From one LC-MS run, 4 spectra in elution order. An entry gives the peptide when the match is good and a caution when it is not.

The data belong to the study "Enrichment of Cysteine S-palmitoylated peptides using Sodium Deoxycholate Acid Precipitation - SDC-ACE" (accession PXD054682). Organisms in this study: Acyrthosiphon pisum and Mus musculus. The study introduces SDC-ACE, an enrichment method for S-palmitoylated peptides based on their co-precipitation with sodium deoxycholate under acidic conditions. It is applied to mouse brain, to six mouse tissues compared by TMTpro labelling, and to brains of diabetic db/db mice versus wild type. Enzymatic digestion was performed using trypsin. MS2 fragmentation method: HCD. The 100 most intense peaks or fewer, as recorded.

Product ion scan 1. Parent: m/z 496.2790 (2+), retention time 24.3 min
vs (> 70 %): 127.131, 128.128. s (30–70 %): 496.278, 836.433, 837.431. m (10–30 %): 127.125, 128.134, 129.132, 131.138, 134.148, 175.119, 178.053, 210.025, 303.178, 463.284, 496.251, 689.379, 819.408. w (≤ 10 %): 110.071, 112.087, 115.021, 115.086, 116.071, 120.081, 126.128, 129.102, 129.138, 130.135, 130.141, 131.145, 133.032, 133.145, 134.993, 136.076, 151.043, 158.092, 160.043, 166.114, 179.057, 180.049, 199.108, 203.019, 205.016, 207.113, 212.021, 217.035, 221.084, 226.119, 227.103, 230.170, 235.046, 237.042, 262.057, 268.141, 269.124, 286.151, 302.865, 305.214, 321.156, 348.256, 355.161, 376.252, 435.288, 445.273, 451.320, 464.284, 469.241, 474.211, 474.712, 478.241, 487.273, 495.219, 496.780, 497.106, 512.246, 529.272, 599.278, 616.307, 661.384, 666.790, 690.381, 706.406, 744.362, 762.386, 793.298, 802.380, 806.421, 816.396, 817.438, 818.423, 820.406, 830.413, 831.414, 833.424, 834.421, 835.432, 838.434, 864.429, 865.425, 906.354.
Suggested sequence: unknown

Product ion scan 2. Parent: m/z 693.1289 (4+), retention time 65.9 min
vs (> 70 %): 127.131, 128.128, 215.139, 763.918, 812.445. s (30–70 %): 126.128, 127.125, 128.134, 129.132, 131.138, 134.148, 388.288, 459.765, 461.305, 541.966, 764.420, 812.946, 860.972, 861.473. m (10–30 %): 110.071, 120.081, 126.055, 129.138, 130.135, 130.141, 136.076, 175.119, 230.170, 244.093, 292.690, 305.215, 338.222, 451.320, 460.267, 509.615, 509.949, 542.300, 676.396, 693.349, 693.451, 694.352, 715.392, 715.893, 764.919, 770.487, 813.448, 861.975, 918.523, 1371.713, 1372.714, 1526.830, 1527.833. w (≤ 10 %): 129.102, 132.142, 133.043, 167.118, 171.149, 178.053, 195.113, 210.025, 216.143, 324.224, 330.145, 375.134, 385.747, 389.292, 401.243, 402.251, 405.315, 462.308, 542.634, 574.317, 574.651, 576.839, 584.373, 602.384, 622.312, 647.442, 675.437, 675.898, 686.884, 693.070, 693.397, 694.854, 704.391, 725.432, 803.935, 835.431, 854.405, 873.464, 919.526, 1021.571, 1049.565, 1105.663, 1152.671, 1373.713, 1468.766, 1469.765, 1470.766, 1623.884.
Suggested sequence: not identified

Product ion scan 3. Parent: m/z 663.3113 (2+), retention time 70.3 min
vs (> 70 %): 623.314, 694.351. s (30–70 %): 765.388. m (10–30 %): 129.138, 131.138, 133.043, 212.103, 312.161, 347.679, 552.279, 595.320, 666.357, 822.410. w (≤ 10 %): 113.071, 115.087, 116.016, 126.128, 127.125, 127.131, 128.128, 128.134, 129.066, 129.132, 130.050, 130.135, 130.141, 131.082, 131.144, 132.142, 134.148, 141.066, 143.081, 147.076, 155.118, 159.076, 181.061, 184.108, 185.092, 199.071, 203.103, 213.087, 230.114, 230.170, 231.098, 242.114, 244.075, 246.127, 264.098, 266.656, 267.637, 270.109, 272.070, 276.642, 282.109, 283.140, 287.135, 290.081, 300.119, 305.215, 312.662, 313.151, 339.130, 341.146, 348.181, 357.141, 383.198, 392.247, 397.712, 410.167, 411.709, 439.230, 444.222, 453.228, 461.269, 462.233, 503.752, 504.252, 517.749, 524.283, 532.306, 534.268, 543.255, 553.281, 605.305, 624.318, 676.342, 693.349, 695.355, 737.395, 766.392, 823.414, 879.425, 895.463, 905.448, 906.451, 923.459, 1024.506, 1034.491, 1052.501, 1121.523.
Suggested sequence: unknown

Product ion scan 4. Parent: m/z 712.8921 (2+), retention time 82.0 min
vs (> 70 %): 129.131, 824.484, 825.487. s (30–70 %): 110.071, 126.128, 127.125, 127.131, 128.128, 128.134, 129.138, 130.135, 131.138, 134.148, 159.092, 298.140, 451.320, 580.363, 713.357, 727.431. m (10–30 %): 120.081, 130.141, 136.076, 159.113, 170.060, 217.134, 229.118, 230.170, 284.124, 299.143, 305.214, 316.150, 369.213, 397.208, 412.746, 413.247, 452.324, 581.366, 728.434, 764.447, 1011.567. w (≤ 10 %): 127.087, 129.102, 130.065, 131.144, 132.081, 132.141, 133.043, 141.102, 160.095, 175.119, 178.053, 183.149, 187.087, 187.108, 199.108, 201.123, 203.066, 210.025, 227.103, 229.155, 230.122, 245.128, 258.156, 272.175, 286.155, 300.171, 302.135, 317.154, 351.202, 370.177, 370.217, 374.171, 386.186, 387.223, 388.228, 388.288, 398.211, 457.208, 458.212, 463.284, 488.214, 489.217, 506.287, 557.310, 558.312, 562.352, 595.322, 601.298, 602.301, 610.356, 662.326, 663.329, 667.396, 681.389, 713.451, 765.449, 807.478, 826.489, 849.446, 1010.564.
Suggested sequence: unknown